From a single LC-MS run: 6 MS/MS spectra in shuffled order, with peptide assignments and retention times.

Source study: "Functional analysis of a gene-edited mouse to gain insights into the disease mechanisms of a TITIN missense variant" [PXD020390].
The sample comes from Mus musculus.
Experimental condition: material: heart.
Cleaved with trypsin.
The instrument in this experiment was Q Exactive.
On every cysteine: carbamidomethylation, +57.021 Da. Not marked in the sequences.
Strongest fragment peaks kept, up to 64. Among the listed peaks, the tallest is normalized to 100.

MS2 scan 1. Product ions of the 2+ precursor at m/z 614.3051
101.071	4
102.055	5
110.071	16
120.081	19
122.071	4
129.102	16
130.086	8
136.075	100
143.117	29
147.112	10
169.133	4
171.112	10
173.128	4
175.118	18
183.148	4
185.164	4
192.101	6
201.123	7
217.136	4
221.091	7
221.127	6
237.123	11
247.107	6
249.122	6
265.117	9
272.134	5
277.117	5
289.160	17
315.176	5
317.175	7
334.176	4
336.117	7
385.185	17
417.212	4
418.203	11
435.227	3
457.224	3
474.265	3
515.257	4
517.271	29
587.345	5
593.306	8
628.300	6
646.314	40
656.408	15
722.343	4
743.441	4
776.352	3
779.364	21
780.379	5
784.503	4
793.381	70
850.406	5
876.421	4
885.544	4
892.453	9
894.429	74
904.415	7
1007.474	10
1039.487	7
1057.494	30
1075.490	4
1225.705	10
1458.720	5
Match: GLYTFEVENR - 99%
Peak labels:
102.055  immonium E
120.081  immonium F
136.075  immonium Y
143.117  a2
171.112  b2
175.118  y1
221.127  int TF-CO
237.123  int YT-CO
247.107  int YT-H2O
249.122  int TF
265.117  int YT
272.134  y2-NH3
277.117  int FE
289.160  y2
334.176  b3
417.212  b4-H2O
418.203  y3
435.227  b4
517.271  y4
628.300  y5-H2O
646.314  y5
776.352  y6-NH3
793.381  y6
876.421  y7-H2O
894.429  y7
1039.487  y8-H2O
1057.494  y8
Elution time: 43.8 minutes

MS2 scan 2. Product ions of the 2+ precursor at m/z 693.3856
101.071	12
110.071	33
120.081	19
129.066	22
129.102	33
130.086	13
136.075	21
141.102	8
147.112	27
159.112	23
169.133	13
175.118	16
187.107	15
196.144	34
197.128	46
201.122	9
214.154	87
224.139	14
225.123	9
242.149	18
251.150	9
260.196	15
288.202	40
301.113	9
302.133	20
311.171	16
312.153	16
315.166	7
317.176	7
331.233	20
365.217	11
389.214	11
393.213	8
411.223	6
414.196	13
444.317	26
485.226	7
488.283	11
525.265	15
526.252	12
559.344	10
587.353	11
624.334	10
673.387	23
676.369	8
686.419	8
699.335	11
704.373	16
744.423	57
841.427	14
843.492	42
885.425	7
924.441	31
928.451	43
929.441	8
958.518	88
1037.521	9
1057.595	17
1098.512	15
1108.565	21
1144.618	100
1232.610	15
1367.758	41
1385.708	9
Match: QISVDVANDLALK - 99%
Peak labels:
101.071  a1
129.102  y1-H2O
130.086  y1-NH3
147.112  y1
159.112  int SV-CO
187.107  int SV
201.122  int IS
214.154  a2
224.139  b2-H2O
225.123  b2-NH3
242.149  b2
260.196  y2
301.113  int AND
302.133  int SVD
311.171  b3-H2O
312.153  b3-NH3
331.233  y3
411.223  b4-NH3
414.196  int ANDL
444.317  y4
525.265  b5-H2O
526.252  b5-NH3
559.344  y5
624.334  b6-H2O
673.387  y6
744.423  y7
843.492  y8
924.441  b9-H2O
958.518  y9
1037.521  b10-H2O
1057.595  y10
1108.565  b11-H2O
1144.618  y11
Elution time: 51.2 minutes

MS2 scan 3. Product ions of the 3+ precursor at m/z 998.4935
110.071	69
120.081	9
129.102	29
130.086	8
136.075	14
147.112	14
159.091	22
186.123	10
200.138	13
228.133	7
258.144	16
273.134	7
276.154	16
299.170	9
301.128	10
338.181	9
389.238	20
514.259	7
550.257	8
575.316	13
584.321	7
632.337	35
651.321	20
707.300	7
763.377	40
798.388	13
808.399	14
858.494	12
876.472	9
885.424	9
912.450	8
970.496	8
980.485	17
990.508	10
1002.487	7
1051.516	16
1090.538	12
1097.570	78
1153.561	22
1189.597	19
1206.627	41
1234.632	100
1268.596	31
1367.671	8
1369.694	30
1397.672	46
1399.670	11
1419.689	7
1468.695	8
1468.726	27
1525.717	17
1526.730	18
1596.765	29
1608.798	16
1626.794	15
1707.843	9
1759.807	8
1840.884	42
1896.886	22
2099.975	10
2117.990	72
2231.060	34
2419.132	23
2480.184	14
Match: GKQEAHFSLVHYAGTVDYNIMGWLEK - 99%
Peak labels:
110.071  immonium H
120.081  immonium F
129.102  y1-H2O
130.086  y1-NH3
136.075  immonium Y
147.112  y1
159.091  immonium W
186.123  b2
200.138  int NI-CO
228.133  int NI
258.144  y2-H2O
273.134  int HY-CO
276.154  y2
301.128  int HY
389.238  y3
514.259  b5
575.316  y4
632.337  y5
651.321  b6
763.377  y6
798.388  b7
876.472  y7
885.424  b8
912.450  b17-NH3++
980.485  b9-H2O
990.508  y8
1002.487  b18++
1097.570  b10
1153.561  y9
1206.627  a11
1234.632  b11
1268.596  y10
1367.671  y11
1369.694  a12
1397.672  b12
1468.726  b13
1525.717  y13
1526.730  y13 13C
1596.765  y14
1608.798  b15-H2O
1626.794  b15
1707.843  b16-H2O
1759.807  y15
1840.884  b17
1896.886  y16
2099.975  b19-H2O
2117.990  b19
2231.060  b20
2419.132  b22
2480.184  y21
Elution time: 62.8 minutes

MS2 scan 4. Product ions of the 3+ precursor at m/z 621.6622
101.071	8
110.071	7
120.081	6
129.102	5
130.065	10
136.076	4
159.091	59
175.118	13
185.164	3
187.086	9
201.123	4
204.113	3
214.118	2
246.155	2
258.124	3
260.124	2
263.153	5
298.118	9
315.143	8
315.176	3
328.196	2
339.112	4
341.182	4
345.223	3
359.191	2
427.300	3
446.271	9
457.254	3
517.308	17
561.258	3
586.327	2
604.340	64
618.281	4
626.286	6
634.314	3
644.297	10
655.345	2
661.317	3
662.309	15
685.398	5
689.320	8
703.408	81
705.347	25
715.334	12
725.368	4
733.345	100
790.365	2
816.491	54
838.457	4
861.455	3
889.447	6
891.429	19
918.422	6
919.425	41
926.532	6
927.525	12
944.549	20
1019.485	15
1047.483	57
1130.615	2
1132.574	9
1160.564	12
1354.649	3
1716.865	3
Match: RDTSTTAWQIVSATVAR - 99%
Peak labels:
101.071  immonium Q
159.091  immonium W
175.118  y1
201.123  int TV
246.155  y2
258.124  int AW
260.124  int SAT
315.143  int WQ
328.196  y3-NH3
345.223  y3
359.191  int VSAT
446.271  y4
517.308  y5
561.258  b5
586.327  y6-H2O
604.340  y6
634.314  a6
644.297  b6-H2O
662.309  b6
685.398  y7-H2O
703.408  y7
705.347  a7
715.334  b7-H2O
733.345  b7
816.491  y8
891.429  a8
919.425  b8
926.532  y9-H2O
927.525  y9-NH3
944.549  y9
1019.485  a9
1047.483  b9
1132.574  a10
1160.564  b10
Elution time: 51.6 minutes

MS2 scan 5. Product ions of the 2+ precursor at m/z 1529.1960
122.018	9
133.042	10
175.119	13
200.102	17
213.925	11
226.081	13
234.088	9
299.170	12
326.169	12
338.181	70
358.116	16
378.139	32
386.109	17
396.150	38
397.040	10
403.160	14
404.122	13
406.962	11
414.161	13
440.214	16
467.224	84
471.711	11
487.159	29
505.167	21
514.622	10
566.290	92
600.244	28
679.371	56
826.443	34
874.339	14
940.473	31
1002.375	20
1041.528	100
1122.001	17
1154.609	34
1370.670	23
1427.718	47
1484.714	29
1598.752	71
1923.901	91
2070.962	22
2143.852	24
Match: ENCTISWENPLDNGGSEITNFIVEYR - 99%
Peak labels:
133.042  immonium C(cam)
175.119  y1
226.081  b2-H2O
326.169  int PLD
338.181  y2
386.109  b3-H2O
403.160  int SWE
404.122  b3
440.214  int NPLD
467.224  y3
487.159  b4-H2O
505.167  b4
566.290  y4
600.244  b5-H2O
679.371  y5
826.443  y6
874.339  b7-NH3
940.473  y7
1002.375  b8-H2O
1041.528  y8
1154.609  y9
1370.670  y11
1427.718  y12
1484.714  y13
1598.752  y14
1923.901  y17
Elution time: 72.2 minutes

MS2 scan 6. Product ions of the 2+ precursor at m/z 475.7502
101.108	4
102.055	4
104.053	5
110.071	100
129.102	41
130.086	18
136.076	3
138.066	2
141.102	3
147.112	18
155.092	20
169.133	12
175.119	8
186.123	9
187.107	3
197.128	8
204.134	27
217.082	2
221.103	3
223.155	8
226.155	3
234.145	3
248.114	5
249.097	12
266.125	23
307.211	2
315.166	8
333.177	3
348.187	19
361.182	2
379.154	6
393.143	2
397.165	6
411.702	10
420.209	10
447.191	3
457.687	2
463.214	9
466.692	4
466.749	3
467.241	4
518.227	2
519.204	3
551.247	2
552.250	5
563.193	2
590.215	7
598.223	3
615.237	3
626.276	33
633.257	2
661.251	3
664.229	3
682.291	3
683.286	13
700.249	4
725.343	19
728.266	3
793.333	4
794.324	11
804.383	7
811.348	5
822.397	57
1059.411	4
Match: KPVYDGGSK - 99%
Peak labels:
101.108  a1
129.102  y1-H2O
130.086  y1-NH3
136.076  immonium Y
147.112  y1
226.155  b2
234.145  y2
307.211  b3-H2O
348.187  y4
411.702  y8++
463.214  y5
466.749  precursor-H2O++
467.241  precursor-NH3++
626.276  y6
725.343  y7
804.383  b8
822.397  y8
Probable co-eluting peptide: HQMMSEGK [z=2] - y2 204.134, b2 266.125, y3 333.177, b3 397.165, y4 420.209, y5 551.247, b5 615.237, y6 682.291
Elution time: 20.1 minutes